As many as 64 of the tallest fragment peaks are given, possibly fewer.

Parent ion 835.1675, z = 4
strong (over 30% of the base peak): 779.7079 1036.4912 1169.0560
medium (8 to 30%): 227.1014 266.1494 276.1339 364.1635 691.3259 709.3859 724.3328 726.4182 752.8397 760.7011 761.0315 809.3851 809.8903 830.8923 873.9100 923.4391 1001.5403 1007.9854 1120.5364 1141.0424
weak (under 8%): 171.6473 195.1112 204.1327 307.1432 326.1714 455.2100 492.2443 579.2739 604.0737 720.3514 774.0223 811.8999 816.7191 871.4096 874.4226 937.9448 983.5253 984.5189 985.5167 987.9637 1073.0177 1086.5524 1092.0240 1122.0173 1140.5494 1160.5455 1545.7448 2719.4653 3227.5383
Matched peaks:
* 195.1112 = internal PP
* 204.1327 = y1
* 227.1014 = internal PE
* 266.1494 = internal PPA
* 276.1339 = internal FQ
* 326.1714 = internal PEV
* 364.1635 = y2
* 455.2100 = internal PEVE
* 492.2443 = internal PPAPE
* 691.3259 = y18^3
* 709.3859 = b7-NH3
* 724.3328 = y12^2
* 726.4182 = b7
* 752.8397 = y13^2
* 779.7079 = y21^3
* 809.3851 = y14^2
* 871.4096 = y23^3
* 873.9100 = y15^2
* 923.4391 = y16^2
* 983.5253 = b9-H2O
* 984.5189 = b9-NH3
* 985.5167 = b9-NH3 isotope
* 987.9637 = y17^2
* 1001.5403 = b9
* 1036.4912 = y18^2
* 1120.5364 = y20^2
* 1160.5455 = y21-NH3^2
* 1169.0560 = y21^2
Candidate peptides:
- LGLNSQLFQPPAPEVELGPSRGQESNEVC[+57.0215]K[+57.0215] (prob. 0.30)
- LGLNSQLFQPPAPEVELGPSRGQE[+57.0215]SNEVC[+57.0215]K (prob. 0.05)
- LGLNSQLFQPPAPEVELGPSRGQESNE[+57.0215]VC[+57.0215]K (prob. 0.05)
- none of these (prob. 0.60)
The doubt is over which residue is modified.
Observed mass: 3336.641 Da

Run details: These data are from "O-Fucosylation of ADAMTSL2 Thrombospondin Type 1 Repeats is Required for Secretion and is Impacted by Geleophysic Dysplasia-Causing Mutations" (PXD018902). The sample under study is from Mus musculus. Sample details: strain: HEK293T (expression host); material: purified recombinant ADAMTSL2-Myc-6xHis protein. Digested with trypsin. Spectra were acquired by HCD fragmentation; the instrument was Q Exactive.